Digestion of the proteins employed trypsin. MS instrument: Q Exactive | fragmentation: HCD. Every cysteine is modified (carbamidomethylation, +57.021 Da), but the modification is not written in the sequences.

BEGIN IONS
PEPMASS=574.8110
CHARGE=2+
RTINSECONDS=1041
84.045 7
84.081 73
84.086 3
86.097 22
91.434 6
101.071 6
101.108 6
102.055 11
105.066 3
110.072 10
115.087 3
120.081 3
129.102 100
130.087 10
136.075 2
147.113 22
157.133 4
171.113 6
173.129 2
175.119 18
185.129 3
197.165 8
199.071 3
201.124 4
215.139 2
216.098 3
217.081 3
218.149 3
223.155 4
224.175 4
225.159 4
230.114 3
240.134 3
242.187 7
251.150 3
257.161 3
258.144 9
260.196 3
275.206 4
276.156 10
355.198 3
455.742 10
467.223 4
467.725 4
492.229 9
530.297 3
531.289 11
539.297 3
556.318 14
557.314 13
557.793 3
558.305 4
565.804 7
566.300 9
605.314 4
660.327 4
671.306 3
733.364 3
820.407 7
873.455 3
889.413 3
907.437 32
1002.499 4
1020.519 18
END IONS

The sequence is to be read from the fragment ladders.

For the precursor at m/z 574.8110 in charge state 2+, the neutral mass is 1147.607 Da.

Stepping through the y ions from the C-terminus, beginning from water plus a proton (19.018):
y1 147.113: +128.095 = K
y2 276.156: +129.043 = E
y4 492.229: +216.073 = a gap that fits D + T, or E + S (order open)
y5 605.314: +113.085 = L/I
y6 733.364: +128.050 = Q
y7 820.407: +87.043 = S
y8 907.437: +87.030 = S
y9 1020.519: +113.082 = L/I
How far from the last y ion to MH+? 128.10 = K

Reading from the N-terminal end, the b series starts at a proton (1.007):
b2 242.187: +241.180 = a gap that fits K + L/I (order open)
b(n) 1002.499: +760.312 = a gap, not read here
Going from the last b ion to the whole peptide (MH+ minus water): 128.11 = K

From these steps alone: KLSSQL<gap 216.073>EK. L stands for leucine or isoleucine, which have the same mass.

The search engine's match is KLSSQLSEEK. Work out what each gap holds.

Gap 216.073 -> SE (216.075)
Its calculated mass is 1147.608 Da, and the precursor gives 1147.607.

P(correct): 0.99
Explained peaks:
y1 +K 147.113
y2 +E 276.156
y4 +SE 492.229
y5 +L 605.314
y6 +Q 733.364
y7 +S 820.407
y8 +S 907.437
y9 +L 1020.519
b2 +KL 242.187
b9 1002.499
y1-H2O 129.102
y1-NH3 130.087
y2-H2O 258.144
b2-H2O 224.175
b2-NH3 225.159
a1 101.108
precursor-H2O++ 565.804
precursor-NH3++ 566.300
imm. E-H2O 84.045
imm. K-NH3 84.081
imm. L/I 86.097
imm. Q 101.071
imm. E 102.055